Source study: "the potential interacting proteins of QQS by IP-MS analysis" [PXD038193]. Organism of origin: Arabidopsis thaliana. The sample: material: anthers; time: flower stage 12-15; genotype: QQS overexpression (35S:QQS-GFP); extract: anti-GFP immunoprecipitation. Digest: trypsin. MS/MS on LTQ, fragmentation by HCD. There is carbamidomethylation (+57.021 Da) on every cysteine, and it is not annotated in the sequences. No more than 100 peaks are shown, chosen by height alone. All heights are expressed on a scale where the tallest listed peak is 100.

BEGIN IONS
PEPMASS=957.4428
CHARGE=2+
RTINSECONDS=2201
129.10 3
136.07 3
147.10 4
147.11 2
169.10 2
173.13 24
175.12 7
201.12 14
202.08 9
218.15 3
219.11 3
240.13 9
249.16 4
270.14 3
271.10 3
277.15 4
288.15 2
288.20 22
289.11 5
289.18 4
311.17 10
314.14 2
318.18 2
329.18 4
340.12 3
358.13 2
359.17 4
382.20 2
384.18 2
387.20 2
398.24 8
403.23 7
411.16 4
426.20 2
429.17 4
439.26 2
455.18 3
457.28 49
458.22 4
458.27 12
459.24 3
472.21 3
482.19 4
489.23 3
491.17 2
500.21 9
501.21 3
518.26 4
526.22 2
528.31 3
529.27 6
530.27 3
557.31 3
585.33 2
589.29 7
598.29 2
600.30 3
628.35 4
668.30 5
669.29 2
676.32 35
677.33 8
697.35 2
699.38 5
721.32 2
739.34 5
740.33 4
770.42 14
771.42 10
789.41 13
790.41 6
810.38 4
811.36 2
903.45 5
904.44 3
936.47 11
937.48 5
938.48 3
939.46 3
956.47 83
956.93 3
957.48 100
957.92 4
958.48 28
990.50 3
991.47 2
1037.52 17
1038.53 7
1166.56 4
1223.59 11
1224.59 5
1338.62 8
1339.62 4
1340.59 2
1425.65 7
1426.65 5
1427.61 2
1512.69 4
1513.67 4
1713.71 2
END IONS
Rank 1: SISNSSDGETFISADDLR
Assignment confidence: 99%
Molecular formula: C78H124N22O34
Explained intensity: 35%
Cleavages seen: 16 of 17
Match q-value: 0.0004
Precursor neutral mass: 1912.871 Da
Order not fixed by the main ion series: S1-I2
Fragment annotation: y6 = 676.32, a2 = 173.13, y2 = 288.20, y9 = 1037.52, b2 = 201.12, y7 = 789.41, y8 = 936.47, y11 = 1223.59, internal SN = 202.08, y6 M+1 = 677.33, y12 = 1338.62, y9 M+1 = 1038.53, y13 = 1425.65, y5 = 589.29, y3 = 403.23, y1 = 175.12, y7 M+1 = 790.41, y11 M+1 = 1224.59, y13 M+1 = 1426.65, internal SNS = 289.11, y8 M+1 = 937.48, y4 = 518.26, y14 = 1512.69, y12 M+1 = 1339.62, y10 = 1166.56, y8 M+2 = 938.48, b5 = 489.23, internal SNS-H2O = 271.10, b3-H2O = 270.14, b5-NH3 = 472.21, b3 = 288.15, b4-H2O = 384.18